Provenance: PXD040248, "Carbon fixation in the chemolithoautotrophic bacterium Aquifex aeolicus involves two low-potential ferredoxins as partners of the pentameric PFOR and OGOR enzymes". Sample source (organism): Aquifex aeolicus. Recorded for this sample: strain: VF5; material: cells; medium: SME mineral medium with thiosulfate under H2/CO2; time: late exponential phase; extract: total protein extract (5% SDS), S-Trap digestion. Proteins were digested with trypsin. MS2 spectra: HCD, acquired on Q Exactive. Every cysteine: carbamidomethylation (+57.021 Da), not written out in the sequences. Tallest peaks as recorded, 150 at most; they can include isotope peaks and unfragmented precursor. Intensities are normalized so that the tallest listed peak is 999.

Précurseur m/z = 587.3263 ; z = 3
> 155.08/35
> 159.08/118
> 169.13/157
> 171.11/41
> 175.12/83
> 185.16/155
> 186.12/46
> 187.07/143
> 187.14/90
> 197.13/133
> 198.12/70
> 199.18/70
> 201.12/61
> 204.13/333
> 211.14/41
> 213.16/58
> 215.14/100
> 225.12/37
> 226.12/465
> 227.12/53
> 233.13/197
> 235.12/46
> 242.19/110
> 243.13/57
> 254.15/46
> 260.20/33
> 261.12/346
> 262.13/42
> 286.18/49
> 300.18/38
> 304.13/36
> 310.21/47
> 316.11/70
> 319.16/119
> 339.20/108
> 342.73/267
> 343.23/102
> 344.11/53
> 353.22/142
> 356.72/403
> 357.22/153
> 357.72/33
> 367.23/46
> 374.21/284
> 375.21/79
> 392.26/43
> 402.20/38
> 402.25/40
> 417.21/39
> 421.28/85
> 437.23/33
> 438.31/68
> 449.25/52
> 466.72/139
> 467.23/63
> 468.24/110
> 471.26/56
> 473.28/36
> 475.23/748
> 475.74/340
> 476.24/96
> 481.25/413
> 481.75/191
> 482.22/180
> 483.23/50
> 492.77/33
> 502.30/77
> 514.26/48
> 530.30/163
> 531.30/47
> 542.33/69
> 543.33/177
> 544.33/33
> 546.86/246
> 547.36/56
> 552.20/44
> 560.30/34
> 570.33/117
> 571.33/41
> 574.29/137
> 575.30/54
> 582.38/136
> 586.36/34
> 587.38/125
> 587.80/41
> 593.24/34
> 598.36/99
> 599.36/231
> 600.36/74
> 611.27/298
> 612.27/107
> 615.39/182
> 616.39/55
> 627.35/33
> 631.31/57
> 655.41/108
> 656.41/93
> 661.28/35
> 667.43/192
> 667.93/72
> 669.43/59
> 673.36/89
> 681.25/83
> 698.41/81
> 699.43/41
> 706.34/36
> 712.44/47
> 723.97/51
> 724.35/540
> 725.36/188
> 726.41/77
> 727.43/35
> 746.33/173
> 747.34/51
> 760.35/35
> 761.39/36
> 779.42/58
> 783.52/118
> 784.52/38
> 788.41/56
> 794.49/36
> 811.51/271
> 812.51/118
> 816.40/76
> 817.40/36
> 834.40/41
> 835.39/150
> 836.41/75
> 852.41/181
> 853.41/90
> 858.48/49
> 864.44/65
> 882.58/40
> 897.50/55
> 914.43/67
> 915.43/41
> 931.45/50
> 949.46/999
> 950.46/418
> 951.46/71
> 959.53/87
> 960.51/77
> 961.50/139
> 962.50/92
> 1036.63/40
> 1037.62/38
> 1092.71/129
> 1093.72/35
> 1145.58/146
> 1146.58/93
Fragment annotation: y2 +GK = 204.13; y3 +D = 319.16; y4 +Y = 482.22; y5 +E = 611.27; y6 +I = 724.35; y7 +Q = 852.41; y8 +P = 949.46; y8²⁺ = 475.23; y10 +PV = 1145.58; b2 +LK = 242.19; b4 +PY = 502.30; b5 +L = 615.39; b6 +P = 712.44; b6²⁺ = 356.72; b7 +V = 811.51; y2-H2O = 186.12; y6-H2O = 706.34; y7-H2O = 834.40; y7-NH3 = 835.39; y8-H2O = 931.45; y8-NH3²⁺ = 466.72; b5-NH3 = 598.36; b7-NH3 = 794.49; a7 = 783.52; int LPV = 310.21; int PQI = 339.20; int PYL = 374.21; int PQIE = 468.24; int PYLP = 471.26; int YLPV = 473.28; int PYLPV = 570.33; int PQIEY = 631.31; int PQIEYD = 746.33; b6²⁺ 13C = 357.22; b6²⁺ 13C2 = 357.72; int PYL 13C = 375.21; y8-NH3²⁺ 13C = 467.23; y8²⁺ 13C = 475.74; y8²⁺ 13C2 = 476.24; int PYLPV 13C = 571.33; y5 13C = 612.27; b5 13C = 616.39; y6 13C = 725.36; int PQIEYD 13C = 747.34; a7 13C = 784.52; b7 13C = 812.51; y7 13C = 853.41; y8 13C = 950.46; y8 13C2 = 951.46; y10 13C = 1146.58
Peptide call: LKPYLPVPQIEYDGK (confidence 0.99)
Mods: none | Error: +0.8 ppm | Bonds covered: 11 of 14 | From protein: Probable glycine dehydrogenase (decarboxylating) subunit 2 (gcvPB, O67740) | Organism: Aquifex aeolicus | Precursor neutral mass: 1758.957 Da
Probable second peptide in the scan: GEELGIAPLVKPVVGGVK, charge 3, m/z 588.02; its peaks: b2 = 187.07; b3 = 316.11; y7 = 655.41; y9 = 882.58; y11 = 1092.71